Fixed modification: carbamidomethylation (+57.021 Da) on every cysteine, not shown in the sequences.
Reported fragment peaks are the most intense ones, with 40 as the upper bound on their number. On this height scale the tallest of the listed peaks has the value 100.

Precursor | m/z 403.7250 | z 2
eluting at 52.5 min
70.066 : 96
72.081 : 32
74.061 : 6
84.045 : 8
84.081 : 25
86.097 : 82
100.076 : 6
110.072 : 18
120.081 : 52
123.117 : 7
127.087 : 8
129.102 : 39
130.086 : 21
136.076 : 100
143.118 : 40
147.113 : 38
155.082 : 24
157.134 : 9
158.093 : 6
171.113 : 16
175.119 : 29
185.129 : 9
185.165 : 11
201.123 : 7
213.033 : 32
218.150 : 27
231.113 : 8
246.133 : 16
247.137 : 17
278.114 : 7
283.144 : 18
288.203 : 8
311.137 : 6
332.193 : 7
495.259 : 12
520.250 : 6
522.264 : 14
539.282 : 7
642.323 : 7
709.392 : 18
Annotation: 147.113 (y1), 218.150 (y2), 539.282 (y5), 709.392 (y7), 155.082 (b2), 129.102 (y1-H2O), 130.086 (y1-NH3), 201.123 (y2-NH3), 642.323 (b7-H2O), 127.087 (a2), 143.118 (internal GL-CO), 171.113 (internal GL), 70.066 (imm(P)), 84.081 (imm(K-NH3)), 86.097 (imm(L/I)), 120.081 (imm(F))
Sequences that fit:
1. PGLSSFAK, probability 0.99
Mods: none
Chemical formula: C37H59N9O11
Calculated mass: 805.4334 Da
Error: +2.5 ppm
Backbone bonds with an ion: 5 of 7
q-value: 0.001
Protein match: Nucleoside-diphosphatase uda-1 (uda-1, Q9XU84)
Organism: Caenorhabditis elegans
Measured neutral mass: 805.435 Da

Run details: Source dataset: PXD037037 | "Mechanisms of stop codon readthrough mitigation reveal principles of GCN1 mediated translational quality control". Species in the dataset: Caenorhabditis elegans and Homo sapiens. Protease used: trypsin. Tandem mass spectra were obtained on Q Exactive HF by means of HCD fragmentation.